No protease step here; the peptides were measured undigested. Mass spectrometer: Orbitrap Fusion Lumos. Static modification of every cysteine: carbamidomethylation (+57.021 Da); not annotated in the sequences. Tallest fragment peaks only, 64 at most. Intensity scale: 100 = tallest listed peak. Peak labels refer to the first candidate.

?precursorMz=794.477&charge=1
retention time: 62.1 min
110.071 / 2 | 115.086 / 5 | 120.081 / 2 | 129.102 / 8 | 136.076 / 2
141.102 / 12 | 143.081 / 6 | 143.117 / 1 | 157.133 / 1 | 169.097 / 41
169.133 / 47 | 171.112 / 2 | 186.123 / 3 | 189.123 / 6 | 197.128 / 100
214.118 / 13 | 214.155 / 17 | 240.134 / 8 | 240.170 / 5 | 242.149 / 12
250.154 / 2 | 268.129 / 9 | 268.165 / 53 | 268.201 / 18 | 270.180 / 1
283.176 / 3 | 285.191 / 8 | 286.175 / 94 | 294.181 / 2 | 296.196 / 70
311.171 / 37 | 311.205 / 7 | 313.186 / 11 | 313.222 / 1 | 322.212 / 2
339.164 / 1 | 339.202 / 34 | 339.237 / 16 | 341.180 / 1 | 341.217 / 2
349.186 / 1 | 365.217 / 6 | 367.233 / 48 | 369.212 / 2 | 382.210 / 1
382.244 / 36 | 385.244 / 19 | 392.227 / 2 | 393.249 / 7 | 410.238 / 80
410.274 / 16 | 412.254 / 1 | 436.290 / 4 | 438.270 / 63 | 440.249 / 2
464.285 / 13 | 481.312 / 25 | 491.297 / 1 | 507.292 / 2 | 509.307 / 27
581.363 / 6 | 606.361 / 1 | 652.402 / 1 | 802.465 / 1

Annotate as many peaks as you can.
189.123 is y_2; 286.175 is y_3; 385.244 is y_4; 581.363 is y_6; 652.402 is y_7; 143.081 is b_2; 214.118 is b_3; 311.171 is b_4; 410.238 is b_5; 509.307 is b_6; 606.361 is b_7; 171.112 is y_2-H2O; 268.165 is y_3-H2O; 367.233 is y_4-H2O; 392.227 is b_5-H2O; 491.297 is b_6-H2O; 115.086 is a_2; 186.123 is a_3; 283.176 is a_4; 382.244 is a_5; 481.312 is a_6; 240.134 is internal-AAP; 296.196 is internal-PVV; 339.202 is internal-AAPV; 393.249 is internal-PVVP; 464.285 is internal-PVVPA

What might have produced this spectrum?
AAAPVVPAV [very strong]

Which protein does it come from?
Poly [ADP-ribose] polymerase tankyrase-1 (TNKS, O95271, Homo sapiens), residues 100 to 108.

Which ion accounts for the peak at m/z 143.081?
m/z 143.081: b_2, the first 2 residues (AA), charge 1+.

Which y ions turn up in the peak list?
y2, y3, y4, y6 and y7.

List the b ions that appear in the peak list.
b2, b3, b4, b5, b6 and b7.